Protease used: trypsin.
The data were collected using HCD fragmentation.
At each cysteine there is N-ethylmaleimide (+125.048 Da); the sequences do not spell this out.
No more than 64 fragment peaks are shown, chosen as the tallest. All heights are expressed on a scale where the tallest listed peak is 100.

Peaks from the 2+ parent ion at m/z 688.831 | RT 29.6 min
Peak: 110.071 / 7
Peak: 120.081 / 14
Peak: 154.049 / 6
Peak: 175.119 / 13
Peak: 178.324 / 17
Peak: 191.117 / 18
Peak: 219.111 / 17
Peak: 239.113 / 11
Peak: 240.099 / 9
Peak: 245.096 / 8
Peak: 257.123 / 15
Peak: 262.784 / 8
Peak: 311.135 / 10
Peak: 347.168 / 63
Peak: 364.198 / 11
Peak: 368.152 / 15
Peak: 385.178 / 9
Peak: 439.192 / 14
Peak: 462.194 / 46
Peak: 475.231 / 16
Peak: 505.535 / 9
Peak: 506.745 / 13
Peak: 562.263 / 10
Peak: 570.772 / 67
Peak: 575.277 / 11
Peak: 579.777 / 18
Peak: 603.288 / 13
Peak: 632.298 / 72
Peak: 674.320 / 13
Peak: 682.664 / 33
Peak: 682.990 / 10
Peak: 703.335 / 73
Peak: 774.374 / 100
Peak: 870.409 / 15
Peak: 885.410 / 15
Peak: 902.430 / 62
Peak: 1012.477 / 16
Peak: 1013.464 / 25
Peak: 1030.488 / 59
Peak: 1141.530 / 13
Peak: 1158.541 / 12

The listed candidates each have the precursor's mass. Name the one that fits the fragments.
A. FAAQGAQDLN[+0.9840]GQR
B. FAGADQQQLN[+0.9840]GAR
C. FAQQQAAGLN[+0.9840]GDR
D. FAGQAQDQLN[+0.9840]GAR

FAQQQAAGLN[+0.9840]GDR, option C.

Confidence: 95%
Interpreted peaks: y1+ at 175.119; y4+ at 462.194; y5+ at 575.277; y6+ at 632.298; y7+ at 703.335; y8+ at 774.374; y9+ at 902.430; y11+ at 1158.541; y11++ at 579.777; b2+ at 219.111; b3+ at 347.168; b4+ at 475.231; b5+ at 603.288; b6+ at 674.320; b10+ at 1030.488; y9-NH3+ at 885.410; y10-H2O++ at 506.745; y11-NH3+ at 1141.530; y11-H2O++ at 570.772; b10-H2O+ at 1012.477; b10-NH3+ at 1013.464; a2+ at 191.117; int. QQ at 257.123; imm. F at 120.081